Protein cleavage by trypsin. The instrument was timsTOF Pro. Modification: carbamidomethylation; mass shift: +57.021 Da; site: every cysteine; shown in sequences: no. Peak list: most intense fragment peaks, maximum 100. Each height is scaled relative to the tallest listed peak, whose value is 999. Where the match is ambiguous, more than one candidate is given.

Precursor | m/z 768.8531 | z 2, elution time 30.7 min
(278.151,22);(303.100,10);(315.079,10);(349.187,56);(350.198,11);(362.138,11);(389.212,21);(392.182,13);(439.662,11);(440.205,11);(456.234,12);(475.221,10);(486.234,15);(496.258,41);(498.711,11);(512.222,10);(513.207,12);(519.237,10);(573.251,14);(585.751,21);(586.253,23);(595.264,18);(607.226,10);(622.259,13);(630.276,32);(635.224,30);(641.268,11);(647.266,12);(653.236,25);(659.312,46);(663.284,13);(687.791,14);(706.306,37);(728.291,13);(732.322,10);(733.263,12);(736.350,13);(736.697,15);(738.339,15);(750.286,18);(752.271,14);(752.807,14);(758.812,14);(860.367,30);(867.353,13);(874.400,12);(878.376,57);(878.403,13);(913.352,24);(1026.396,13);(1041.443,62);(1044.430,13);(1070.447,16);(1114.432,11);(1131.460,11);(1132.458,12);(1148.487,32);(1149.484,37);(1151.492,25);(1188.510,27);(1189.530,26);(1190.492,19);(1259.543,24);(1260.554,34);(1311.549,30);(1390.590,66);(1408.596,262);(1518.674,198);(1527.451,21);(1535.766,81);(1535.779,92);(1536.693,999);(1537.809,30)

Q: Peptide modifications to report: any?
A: No reportable modification.

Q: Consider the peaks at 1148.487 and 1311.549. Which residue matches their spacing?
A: Delta = 163.062; match: tyrosine (Y) (residue mass 163.063).

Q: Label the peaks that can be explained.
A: y2 (278.15) | y3 (349.19) | y4 (496.26) | y5 (659.31) | y7 (874.40) | y9 (1148.49) | y10 (1311.55) | y11 (1408.60) | b3 (389.21) | b5 (663.28) | b7 (878.38) | b8 (1041.44) | b9 (1188.51) | b10 (1259.54) | b10++ (630.28) | b11 (1390.59) | y9-NH3 (1131.46) | y10-H2O++ (647.27) | b4-NH3 (486.23) | b7-H2O (860.37) | b8-H2O++ (512.22) | b9-H2O++ (585.75) | b9-NH3++ (586.25) | parent (1536.69) | int PYNCNT (750.29) | y9-NH3 isotope (1132.46) | y9 isotope (1149.48) | b10 isotope (1260.55)

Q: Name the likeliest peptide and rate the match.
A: KPYNCNTYFAMK (0.99)

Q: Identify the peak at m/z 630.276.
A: At m/z 630.276: b10++, corresponding to the first 10 residues (KPYNCNTYFA), charge 2+.

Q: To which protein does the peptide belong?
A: Alpha-2-macroglobulin isoform X1 (LOC106597686, A0ABM3FAW5, Salmo salar), residues 702 to 713.

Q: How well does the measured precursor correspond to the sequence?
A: Compared with the calculated m/z (768.8523), the error amounts to +1.0 ppm.

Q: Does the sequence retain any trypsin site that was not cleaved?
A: Zero.